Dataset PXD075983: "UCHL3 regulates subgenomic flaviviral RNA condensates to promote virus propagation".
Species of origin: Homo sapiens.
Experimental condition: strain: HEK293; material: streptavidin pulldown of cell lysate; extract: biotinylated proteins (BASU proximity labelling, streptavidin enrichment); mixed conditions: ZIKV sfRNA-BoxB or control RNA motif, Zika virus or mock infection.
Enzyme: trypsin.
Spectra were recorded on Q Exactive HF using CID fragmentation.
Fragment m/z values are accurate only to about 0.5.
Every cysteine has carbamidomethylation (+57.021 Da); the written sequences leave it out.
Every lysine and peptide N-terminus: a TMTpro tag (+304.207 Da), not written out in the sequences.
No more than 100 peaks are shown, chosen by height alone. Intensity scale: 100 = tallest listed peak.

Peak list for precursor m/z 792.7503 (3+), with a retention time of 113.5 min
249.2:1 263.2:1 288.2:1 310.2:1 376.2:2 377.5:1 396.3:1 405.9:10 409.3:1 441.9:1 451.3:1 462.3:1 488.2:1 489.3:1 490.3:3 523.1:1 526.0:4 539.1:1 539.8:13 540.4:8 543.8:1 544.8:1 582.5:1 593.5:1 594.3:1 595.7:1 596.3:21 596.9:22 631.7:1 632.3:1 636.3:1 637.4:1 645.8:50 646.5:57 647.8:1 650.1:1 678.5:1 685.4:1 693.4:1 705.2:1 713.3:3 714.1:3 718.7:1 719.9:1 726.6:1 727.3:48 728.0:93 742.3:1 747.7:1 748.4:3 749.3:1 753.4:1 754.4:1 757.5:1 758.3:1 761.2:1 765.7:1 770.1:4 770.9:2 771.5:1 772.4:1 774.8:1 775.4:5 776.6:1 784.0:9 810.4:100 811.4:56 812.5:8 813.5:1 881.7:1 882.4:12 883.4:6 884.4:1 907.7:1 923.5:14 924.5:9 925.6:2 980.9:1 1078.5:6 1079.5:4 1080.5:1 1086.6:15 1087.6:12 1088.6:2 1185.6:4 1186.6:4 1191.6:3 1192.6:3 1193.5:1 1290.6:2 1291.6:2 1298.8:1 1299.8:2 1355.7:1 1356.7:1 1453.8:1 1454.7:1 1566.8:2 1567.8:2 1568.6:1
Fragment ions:
713.3 → y6
810.4 → y7
405.9 → y7++
923.5 → y8
1086.6 → y9
1185.6 → y10
748.4 → y13++
882.4 → b4
490.3 → b5++
1078.5 → b6
539.8 → b6++
1191.6 → b7
596.3 → b7++
645.8 → b8++
727.3 → b9++
784.0 → b10++
811.4 → y7 isotope
883.4 → b4 isotope
924.5 → y8 isotope
1079.5 → b6 isotope
1087.6 → y9 isotope
1192.6 → b7 isotope
Candidate sequences:
#1 ECCQPVLVYIPPQAELR, near certain
Modified residues: only the fixed ones
Calculated mass: 2375.2302 Da
Intensity explained: 59%
Species: Homo sapiens